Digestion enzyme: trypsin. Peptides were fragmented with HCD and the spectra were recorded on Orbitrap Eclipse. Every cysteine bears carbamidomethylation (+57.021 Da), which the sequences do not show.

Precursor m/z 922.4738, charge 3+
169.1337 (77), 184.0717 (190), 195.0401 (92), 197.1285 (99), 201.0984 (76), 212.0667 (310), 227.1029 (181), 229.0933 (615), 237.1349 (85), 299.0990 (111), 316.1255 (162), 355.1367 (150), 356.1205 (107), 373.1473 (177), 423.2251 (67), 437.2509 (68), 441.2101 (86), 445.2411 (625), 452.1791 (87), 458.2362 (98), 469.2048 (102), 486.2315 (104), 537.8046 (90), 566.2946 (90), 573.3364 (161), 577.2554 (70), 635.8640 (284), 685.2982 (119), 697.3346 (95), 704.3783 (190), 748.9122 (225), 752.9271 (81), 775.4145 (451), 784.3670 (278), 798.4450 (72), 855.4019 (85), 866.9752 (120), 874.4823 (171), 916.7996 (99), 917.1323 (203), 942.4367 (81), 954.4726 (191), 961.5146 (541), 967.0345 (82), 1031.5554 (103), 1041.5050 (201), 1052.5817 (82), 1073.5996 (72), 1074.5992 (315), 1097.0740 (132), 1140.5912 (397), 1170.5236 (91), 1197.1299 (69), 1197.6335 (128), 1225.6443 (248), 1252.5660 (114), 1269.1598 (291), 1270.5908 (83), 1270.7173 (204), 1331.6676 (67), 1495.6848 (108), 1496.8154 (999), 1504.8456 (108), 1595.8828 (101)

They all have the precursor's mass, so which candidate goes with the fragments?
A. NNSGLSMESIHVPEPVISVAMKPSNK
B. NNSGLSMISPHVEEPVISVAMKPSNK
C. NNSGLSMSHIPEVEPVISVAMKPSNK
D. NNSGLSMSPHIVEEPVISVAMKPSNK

Chosen: A (NNSGLSMESIHVPEPVISVAMKPSNK). For the b and y ions, the match counts are 28 for A, 21 for B, 21 for C and 21 for D.

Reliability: near certain, 99%
Ions assigned:
y14	1496.8154
y4	445.2411
b2	229.0933
y9	961.5146
y7	775.4145
y21²⁺	1140.5912
y10	1074.5992
b2-NH3	212.0667
y24²⁺	1269.1598
y12²⁺	635.8640
y23²⁺	1225.6443
y14²⁺	748.9122
y12	1270.7173
precursor-NH3³⁺ iso1	917.1323
y6	704.3783
internal PE	227.1029
b4	373.1473
y8	874.4823
b3	316.1255
y5	573.3364
b4-H2O	355.1367
y20²⁺	1097.0740
y22²⁺ iso1	1197.6335
y16²⁺	866.9752
b12-NH3	1252.5660
b3-NH3	299.0990
b14	1495.6848
b4-NH3	356.1205
b5	486.2315
y19²⁺	1031.5554
b5-NH3	469.2048
y15	1595.8828
internal VP	197.1285
precursor-NH3³⁺	916.7996
a5	458.2362
b11	1170.5236
y10²⁺	537.8046
internal HV	237.1349
y18²⁺	967.0345
internal VP-CO	169.1337
a2	201.0984
y15²⁺	798.4450
b11-NH3²⁺	577.2554
y22²⁺	1197.1299
internal SIHV	437.2509
internal VPEP	423.2251